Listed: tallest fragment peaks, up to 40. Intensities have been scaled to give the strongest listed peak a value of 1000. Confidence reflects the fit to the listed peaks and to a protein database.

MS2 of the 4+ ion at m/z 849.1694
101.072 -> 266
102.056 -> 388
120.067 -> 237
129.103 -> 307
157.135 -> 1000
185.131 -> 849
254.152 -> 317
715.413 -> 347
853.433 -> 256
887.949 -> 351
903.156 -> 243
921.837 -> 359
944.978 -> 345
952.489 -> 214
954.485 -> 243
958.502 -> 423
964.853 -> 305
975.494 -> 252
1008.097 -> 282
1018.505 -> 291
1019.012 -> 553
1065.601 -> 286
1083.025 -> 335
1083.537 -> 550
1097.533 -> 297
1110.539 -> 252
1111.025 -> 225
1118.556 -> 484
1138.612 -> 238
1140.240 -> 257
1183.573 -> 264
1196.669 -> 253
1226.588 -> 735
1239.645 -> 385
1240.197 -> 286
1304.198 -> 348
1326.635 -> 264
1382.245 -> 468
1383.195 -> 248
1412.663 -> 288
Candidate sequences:
#1 ALSEGLTAAQSEAEFNAVLSDSIQKIYQASIT, carrying a calcium ion in place of two protons (+37.947 Da) at an undetermined site	tentative
Precursor neutral mass: 3392.648 Da
Matched peaks: 120.07 (y1), 887.95 (y16 2+), 944.98 (y17 2+), 1018.51 (y18 2+), 1083.03 (y19 2+), 1118.56 (y20 2+), 1226.59 (y22 2+), 185.13 (b2), 102.06 (y1-H2O), 254.15 (b3-H2O), 157.14 (a2), 101.07 (Q immonium), 1019.01 (y18 2+ M+1)

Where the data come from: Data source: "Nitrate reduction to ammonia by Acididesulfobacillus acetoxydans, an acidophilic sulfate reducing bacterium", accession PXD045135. Derived from Acididesulfobacillus acetoxydans. The sample: strain: DSM 29876; material: cells; medium: anoxic basal medium with glycerol and yeast extract; time: mid-exponential phase; treatment: nitrate as electron acceptor (20 mM nitrate). Digestion: trypsin. Mass spectrometer: Orbitrap Exploris 480. Fragmentation method: HCD.